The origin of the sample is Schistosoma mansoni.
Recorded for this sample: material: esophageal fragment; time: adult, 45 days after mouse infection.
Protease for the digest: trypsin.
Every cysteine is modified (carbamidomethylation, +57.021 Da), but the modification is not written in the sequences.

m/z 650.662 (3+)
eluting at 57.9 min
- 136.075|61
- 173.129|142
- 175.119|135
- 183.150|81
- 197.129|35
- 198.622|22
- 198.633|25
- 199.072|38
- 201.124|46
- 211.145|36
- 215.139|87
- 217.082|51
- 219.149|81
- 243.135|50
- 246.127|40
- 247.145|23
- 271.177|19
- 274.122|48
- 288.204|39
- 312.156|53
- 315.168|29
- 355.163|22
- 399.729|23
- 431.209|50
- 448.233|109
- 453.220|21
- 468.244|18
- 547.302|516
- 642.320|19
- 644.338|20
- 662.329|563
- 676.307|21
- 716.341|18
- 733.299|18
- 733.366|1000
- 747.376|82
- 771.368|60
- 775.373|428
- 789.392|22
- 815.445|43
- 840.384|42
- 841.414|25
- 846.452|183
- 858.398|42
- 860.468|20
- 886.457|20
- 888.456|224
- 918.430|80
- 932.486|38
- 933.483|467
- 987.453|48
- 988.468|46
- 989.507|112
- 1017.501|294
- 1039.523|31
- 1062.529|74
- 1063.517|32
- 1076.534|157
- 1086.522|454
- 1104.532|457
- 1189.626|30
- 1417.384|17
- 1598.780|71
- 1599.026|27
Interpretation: VFNREELESIADVCIR (prob. 0.99)
Backbone bonds with an ion: 11 of 15
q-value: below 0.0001
Measured neutral mass: 1948.964 Da
Annotation: y1 at 175.12 | y2 at 288.20 | y3 at 448.23 | y4 at 547.30 | y5 at 662.33 | y6 at 733.37 | y7 at 846.45 | y8 at 933.48 | y9 at 1062.53 | b2 at 247.15 | b6 at 775.37 | b7 at 888.46 | b8 at 1017.50 | b9 at 1104.53 | y2-17 at 271.18 | y3-17 at 431.21 | y6-17 at 716.34 | b9-18 at 1086.52 | a2 at 219.15 | a6 at 747.38 | a7 at 860.47 | a8 at 989.51 | a9 at 1076.53 | int. SI-28 at 173.13 | int. ES-18 at 199.07 | int. SI at 201.12 | int. EL-28 at 215.14 | int. ES at 217.08 | int. EL at 243.14 | int. CI-28 at 246.13 | int. CI at 274.12